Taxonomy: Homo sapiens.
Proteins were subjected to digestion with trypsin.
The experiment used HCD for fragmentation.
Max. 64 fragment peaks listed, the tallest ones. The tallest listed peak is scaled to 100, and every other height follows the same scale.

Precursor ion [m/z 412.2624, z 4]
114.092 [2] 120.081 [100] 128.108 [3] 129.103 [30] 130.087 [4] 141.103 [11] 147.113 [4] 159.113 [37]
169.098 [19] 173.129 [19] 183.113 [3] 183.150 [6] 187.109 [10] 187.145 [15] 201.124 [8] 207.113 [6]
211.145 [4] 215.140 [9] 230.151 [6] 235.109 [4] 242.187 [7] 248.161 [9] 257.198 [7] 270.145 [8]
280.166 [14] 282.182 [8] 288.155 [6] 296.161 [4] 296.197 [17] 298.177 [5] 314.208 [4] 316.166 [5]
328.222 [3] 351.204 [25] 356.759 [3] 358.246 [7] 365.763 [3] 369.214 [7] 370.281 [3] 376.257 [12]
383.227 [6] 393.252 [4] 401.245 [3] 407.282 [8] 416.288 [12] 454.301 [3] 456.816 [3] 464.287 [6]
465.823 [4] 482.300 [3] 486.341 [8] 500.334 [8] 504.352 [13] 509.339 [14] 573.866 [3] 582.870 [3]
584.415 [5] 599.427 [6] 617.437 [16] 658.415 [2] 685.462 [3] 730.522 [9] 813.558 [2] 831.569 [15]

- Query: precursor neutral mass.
  M = (m/z − 1.00728) × 4 = 1645.020 Da.

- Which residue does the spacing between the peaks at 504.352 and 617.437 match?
  For a gap of 113.085, the match is leucine or isoleucine (L/I), with residue mass 113.084.

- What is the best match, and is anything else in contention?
  1. ISIPAFSVTLIKKTK (high)

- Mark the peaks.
    120.08 immonium F
  129.10 y1-H2O
  130.09 y1-NH3
  141.10 PA-CO internal
  147.11 y1
  159.11 SV-CO internal
  169.10 PA internal
  173.13 a2
  183.11 b2-H2O
  183.15 IP-CO internal
  187.11 SV internal
  187.15 TL-CO internal
  201.12 b2
  207.11 FS-CO internal
  211.15 IP internal
  215.14 TL internal
  230.15 y2-H2O
  235.11 FS internal
  242.19 IK internal
  248.16 y2
  257.20 KK internal
  270.15 SVT-H2O internal
  280.17 SIP-H2O internal
  282.18 IPA internal
  288.16 SVT internal
  296.20 b3-H2O
  298.18 SIP internal
  314.21 b3
  316.17 PAF internal
  328.22 TLI internal
  356.76 y6-H2O++
  358.25 y3-H2O
  365.76 y6++
  369.21 SIPA internal
  370.28 IKK internal
  376.26 y3
  393.25 b4-H2O
  407.28 y7-H2O++
  416.29 y7++
  454.30 a5
  456.82 y8-H2O++
  464.29 b5-H2O
  465.82 y8++
  482.30 b5
  486.34 y4-H2O
  500.33 y9-H2O++
  504.35 y4
  509.34 y9++
  573.87 y10-H2O++
  582.87 y10++
  599.43 y5-H2O
  617.44 y5
  730.52 y6
  813.56 y7-H2O
  831.57 y7

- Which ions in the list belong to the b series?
  b2, b3 and b5.

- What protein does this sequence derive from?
  GRAM domain-containing protein 2B (GRAMD2B, Q96HH9), residues 163 to 177.

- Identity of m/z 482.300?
  The ion b5 accounts for m/z 482.300: the first 5 residues (ISIPA), charge 1+.

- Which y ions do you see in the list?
  y1, y2, y3, y4, y5, y6, y7, y8, y9 and y10.